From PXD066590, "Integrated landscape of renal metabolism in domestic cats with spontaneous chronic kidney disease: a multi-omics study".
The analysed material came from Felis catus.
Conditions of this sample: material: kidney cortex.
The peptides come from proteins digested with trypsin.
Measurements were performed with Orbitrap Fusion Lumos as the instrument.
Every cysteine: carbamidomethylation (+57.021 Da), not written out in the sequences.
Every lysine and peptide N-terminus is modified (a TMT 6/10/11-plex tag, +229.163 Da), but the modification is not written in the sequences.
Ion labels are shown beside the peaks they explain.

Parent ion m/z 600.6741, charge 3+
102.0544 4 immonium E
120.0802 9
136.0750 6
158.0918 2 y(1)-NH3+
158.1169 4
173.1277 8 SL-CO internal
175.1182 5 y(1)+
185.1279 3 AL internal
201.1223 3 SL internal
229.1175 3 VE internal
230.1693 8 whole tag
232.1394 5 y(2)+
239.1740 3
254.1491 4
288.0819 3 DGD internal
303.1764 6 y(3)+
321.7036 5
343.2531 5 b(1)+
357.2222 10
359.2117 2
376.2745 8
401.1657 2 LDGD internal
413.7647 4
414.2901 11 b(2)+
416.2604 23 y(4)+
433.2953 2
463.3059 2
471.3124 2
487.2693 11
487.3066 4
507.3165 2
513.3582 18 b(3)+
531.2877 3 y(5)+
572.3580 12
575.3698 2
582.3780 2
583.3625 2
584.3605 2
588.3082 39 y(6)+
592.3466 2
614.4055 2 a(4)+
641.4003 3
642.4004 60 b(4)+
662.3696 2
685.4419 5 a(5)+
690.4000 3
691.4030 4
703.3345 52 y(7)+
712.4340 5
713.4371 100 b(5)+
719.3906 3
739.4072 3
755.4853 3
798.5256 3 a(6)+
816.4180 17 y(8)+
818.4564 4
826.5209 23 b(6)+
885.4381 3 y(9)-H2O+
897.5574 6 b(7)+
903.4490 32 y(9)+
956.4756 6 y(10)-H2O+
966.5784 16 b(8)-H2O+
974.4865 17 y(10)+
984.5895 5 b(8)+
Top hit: LAVEALASLDGDLAGR
Estimated probability: 99%
Alternative assignments: -
Mods: only the fixed ones; Molecular formula: C75[13C]4H135N20[15N]O26; Precursor mass error: +0.7 ppm; Intensity explained: 79%; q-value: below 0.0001; Organism: Felis catus; Precursor neutral mass: 1799.000 Da